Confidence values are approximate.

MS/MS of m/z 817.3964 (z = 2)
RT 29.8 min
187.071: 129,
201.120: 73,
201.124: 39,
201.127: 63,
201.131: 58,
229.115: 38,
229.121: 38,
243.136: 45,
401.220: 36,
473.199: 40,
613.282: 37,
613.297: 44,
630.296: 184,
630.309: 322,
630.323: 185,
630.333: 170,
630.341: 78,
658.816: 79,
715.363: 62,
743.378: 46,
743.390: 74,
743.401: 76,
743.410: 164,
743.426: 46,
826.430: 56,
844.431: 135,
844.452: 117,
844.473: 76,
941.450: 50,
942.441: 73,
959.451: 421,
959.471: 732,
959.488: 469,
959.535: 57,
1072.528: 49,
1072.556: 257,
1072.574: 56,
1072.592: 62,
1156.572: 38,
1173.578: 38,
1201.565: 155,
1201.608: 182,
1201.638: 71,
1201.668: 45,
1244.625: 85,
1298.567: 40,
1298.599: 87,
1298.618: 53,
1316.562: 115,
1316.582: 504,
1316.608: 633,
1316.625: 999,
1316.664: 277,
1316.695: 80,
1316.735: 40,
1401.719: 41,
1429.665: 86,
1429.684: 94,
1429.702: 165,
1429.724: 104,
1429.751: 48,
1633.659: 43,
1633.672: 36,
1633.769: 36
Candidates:
1. RASLSDLTDLEDIEG (0.99)
Mods: none | Molecular formula: C67H112N18O29 | Calculated monoisotopic mass: 1632.7843 Da | Share of listed intensity explained: 37% | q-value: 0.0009 | Source protein: E3 ubiquitin-protein ligase rififylin (RFFL, Q8WZ73) | Protein positions: 238-252 | Measured neutral mass: 1632.778 Da
Ion assignments: b_12 at 1316.625, b_9 at 959.471, b_10 at 1072.556, b_6 at 630.323, b_11 at 1201.608, y_2-18 at 187.071, b_8 at 844.452, b_13 at 1429.724, b_12^2+ at 658.816, b_7 at 743.401, b_9-17 at 942.441, b_13^2+ at 715.363, b_8-18 at 826.430, b_12-18 at 1298.618, b_9-18 at 941.450, b_6-17 at 613.297, a_13 at 1401.719

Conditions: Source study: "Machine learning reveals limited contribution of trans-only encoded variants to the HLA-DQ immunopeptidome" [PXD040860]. The material is from Homo sapiens. The sample: run type: fraction series; strain: IHW09084; material: HLA-homozygous B lymphoblastoid cells; medium: RPMI with 15% fetal bovine serum and sodium pyruvate; extract: HLA-DQ-bound peptides (SPVL3 antibody affinity eluate); fraction: RP-HPLC fraction 23. Undigested sample; no protease applied. Run on TripleTOF 5600.